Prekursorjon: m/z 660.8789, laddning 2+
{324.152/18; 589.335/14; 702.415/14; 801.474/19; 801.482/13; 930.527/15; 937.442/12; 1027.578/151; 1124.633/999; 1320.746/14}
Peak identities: {"589.335": "y5", "702.415": "y6", "801.482": "y7", "930.527": "y8", "1027.578": "y9", "1124.633": "y10", "1320.746": "parent"}
Best candidate: PVPPEVIEALTR
Certainty: 0.99
Calculated monoisotopic mass: 1319.7449 Da
Error: -1.3 ppm
Intensity explained: 96%
Backbone bonds with an ion: 6 of 11
Protein: DUF6249 domain-containing protein (CCNA_03893, A0A0H3ICS3)
Species: Caulobacter vibrioides
Termini: one end was not made by the enzyme

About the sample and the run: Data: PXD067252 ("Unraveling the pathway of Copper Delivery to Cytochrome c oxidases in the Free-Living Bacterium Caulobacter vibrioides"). Sample: Caulobacter vibrioides NA1000. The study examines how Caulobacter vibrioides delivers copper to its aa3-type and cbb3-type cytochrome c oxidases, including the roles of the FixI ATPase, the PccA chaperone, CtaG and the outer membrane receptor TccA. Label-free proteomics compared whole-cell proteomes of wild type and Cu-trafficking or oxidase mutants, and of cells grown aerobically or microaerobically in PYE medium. Sample conditions: strain: NA1000; material: whole cells. Protease used: trypsin. Instrument | timsTOF Pro.